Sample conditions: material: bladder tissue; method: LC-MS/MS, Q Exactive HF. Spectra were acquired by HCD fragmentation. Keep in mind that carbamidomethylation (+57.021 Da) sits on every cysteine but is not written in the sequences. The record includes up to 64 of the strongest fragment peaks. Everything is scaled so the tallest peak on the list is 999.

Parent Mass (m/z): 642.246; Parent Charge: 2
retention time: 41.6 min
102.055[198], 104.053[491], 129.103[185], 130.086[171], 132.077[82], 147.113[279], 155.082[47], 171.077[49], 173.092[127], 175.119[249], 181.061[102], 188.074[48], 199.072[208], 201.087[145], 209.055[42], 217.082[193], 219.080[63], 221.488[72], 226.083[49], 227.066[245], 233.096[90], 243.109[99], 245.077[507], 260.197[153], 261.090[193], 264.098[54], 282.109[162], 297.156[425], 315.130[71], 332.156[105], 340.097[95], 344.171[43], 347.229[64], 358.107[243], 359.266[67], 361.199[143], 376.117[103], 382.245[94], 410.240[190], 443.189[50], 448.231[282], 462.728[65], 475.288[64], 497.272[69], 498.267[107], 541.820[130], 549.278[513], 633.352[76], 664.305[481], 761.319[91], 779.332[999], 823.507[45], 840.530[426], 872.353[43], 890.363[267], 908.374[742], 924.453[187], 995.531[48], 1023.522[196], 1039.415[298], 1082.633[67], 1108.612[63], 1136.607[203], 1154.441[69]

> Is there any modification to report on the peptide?
No modifications to list.

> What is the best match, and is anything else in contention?
EDMEDDTSWR [confident]

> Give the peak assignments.
y6 (779.332), y7 (908.374), y4 (549.278), b2 (245.077), imm(M) (104.053), y5 (664.305), y8 (1039.415), y3 (448.231), y7-H2O (890.363), y1 (175.119), b2-H2O (227.066), b3-H2O (358.107), a1 (102.055), internal-ME (261.090), a2 (217.082), y2 (361.199), b3 (376.117), y6-H2O (761.319), internal-ME-CO (233.096), y9 (1154.441), y2-NH3 (344.171)
Looks chimeric with: AENQPIRDVLK (2+, m/z 641.86): y1 (147.113), b2 (201.087), y2 (260.197), b3 (315.130), y3 (359.266), b4 (443.189), y7 (840.530), b8 (924.453), b9 (1023.522), y9 (1082.633), b10 (1136.607)